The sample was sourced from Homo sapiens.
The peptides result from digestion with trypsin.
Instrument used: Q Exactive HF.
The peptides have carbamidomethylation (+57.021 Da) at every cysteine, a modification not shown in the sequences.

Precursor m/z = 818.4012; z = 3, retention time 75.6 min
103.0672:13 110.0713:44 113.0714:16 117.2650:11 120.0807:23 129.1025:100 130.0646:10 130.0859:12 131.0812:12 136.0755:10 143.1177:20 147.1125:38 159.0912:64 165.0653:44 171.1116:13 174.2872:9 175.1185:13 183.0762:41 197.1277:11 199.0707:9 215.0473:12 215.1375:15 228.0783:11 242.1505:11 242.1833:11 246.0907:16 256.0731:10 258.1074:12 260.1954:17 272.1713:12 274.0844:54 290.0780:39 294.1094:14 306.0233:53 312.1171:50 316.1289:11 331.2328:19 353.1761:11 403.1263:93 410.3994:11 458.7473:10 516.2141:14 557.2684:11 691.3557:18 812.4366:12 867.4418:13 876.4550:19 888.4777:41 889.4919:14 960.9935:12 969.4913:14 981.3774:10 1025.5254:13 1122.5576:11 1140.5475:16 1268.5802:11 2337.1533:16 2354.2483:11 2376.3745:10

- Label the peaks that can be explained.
  147.1125 = y1+ +K, 260.1954 = y2+ +L, 331.2328 = y3+ +A, 888.4777 = y8+, 1025.5254 = y9+ +H, 691.3557 = y12++ +LQD, 876.4550 = y15++ +EQI, 969.4913 = y16++ +W, 274.0844 = b2+ +[Acetyl]-AC, 403.1263 = b3+ +E, 516.2141 = b4+ +L, 129.1025 = y1-H2O+, 130.0859 = y1-NH3+, 242.1833 = y2-H2O+, 1122.5576 = y10-H2O+, 867.4418 = y15-H2O++, 256.0731 = b2-H2O+, 246.0907 = a2+, 242.1505 = int. QI, 258.1074 = int. EQ, 290.0780 = int. CE, 316.1289 = int. WE, 557.2684 = int. LWEQ, 110.0713 = Imm-H, 159.0912 = Imm-W

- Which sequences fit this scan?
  {"[Acetyl]-ACELWEQILQDHPTDMLALK": 0.90}

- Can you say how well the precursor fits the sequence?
  The expected m/z is 818.3995, making the error +2.1 ppm.

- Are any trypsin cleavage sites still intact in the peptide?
  No, none.

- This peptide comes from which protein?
  Tetratricopeptide repeat protein 38 (TTC38, Q5R3I4), residues 127 to 146.